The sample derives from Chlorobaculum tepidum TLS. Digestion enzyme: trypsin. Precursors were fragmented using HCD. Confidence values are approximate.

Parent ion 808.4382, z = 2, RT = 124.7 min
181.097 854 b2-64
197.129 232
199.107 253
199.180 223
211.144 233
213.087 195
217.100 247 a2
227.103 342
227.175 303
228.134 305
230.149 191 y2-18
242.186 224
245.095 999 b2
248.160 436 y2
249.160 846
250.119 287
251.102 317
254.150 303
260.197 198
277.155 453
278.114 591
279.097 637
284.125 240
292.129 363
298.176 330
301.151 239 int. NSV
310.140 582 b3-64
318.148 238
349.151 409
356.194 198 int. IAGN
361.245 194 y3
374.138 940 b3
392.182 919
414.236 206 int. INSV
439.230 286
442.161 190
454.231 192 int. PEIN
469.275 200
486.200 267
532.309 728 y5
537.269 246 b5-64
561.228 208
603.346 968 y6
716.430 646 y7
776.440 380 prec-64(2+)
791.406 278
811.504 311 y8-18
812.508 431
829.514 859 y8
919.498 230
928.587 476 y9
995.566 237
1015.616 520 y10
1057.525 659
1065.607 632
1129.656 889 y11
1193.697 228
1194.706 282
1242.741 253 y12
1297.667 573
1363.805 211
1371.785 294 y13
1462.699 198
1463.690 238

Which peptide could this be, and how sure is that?
M[Oxidation]PEINSVIIAGNLTK, probability 99%

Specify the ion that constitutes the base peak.
m/z 245.095 represents b2, namely the first 2 residues (MP), charge 1+.

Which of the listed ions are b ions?
b2 and b3.